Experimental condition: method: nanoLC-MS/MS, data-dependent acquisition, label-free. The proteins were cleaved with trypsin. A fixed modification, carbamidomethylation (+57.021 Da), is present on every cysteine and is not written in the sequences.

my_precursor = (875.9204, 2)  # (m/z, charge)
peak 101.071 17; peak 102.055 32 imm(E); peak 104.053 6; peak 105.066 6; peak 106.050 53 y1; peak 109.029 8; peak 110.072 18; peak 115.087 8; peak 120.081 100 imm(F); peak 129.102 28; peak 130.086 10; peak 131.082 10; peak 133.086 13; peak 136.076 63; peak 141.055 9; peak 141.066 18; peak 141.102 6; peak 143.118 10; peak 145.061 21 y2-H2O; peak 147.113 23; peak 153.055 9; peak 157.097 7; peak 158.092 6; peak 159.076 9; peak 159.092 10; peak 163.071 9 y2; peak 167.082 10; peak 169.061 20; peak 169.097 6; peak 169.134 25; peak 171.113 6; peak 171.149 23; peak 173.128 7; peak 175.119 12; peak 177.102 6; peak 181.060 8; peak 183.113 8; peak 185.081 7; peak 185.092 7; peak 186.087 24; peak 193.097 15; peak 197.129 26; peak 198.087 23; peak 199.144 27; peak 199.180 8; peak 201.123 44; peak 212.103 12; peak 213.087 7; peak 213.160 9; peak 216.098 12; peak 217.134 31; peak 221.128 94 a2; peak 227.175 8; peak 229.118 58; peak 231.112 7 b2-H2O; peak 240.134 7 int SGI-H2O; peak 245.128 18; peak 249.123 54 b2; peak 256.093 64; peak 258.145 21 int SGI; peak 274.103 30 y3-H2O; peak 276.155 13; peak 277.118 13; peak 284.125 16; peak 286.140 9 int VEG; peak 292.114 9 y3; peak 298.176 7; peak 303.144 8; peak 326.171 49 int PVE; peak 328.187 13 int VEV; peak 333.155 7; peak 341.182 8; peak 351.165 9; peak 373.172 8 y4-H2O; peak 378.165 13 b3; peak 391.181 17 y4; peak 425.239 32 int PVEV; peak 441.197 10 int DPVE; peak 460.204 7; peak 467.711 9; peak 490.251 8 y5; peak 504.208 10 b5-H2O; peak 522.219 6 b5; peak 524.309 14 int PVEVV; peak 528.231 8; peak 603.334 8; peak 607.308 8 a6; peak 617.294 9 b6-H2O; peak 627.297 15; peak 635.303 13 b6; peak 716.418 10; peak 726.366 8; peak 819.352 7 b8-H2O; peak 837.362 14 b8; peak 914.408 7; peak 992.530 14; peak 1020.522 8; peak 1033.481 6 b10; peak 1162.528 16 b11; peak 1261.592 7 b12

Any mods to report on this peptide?
No, nothing to report.

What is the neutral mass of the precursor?
Subtract 1.00728 from the m/z and multiply the result by 2: 1749.826 Da.

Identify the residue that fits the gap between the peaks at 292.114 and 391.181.
The gap is 99.067, which matches valine (V), residue mass 99.068.

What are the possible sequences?
TFESGISDPVEVVVEGS
Conf.: secure
Close rivals: none close